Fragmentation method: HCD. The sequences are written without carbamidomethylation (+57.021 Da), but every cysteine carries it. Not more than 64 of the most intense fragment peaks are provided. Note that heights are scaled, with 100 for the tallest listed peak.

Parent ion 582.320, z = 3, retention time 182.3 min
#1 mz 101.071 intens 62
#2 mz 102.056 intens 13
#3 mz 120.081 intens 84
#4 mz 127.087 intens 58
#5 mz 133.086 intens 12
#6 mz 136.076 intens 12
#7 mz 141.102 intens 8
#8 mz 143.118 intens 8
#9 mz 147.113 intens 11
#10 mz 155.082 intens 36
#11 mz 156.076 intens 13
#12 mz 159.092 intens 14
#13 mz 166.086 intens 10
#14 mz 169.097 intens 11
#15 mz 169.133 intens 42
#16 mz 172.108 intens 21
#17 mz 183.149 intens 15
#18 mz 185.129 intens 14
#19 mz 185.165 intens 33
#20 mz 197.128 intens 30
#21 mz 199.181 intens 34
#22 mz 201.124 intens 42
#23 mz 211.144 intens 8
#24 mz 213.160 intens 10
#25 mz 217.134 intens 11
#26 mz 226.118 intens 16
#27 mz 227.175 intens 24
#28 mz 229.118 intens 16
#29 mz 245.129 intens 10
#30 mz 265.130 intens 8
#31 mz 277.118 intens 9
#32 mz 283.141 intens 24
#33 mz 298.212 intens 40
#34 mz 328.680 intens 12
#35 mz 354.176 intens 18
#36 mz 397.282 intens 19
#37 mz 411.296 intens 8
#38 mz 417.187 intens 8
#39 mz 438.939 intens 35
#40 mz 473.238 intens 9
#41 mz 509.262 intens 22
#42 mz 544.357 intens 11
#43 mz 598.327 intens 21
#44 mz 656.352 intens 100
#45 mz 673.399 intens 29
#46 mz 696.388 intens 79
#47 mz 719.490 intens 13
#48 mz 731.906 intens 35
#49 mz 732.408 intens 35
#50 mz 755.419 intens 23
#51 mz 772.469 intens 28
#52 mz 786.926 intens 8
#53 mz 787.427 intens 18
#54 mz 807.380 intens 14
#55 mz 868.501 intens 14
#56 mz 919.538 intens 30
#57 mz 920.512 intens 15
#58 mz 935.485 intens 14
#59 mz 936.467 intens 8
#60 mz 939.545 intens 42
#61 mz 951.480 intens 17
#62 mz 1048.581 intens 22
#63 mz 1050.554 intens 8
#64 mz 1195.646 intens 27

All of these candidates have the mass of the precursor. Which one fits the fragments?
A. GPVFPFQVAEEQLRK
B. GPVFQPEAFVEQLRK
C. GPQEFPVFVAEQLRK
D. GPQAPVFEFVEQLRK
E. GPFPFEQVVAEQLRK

D, which is GPQAPVFEFVEQLRK. Matched b and y ions per candidate: 4 for A, 6 for B, 6 for C, 13 for D and 4 for E.

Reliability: 99%
Annotation:
m/z 120.081: immonium F
m/z 696.388: y11++
m/z 101.071: immonium Q
m/z 127.087: a2
m/z 155.082: b2
m/z 732.408: y12++ isotope
m/z 731.906: y12++
m/z 919.538: y7
m/z 673.399: y5
m/z 772.469: y6
m/z 1195.646: y9
m/z 283.141: b3
m/z 1048.581: y8
m/z 598.327: y9++
m/z 787.427: y13-NH3++
m/z 354.176: b4
m/z 102.056: immonium E
m/z 544.357: y4
m/z 147.113: y1
m/z 473.238: internal PVFE
m/z 265.130: b3-H2O
m/z 786.926: y13-H2O++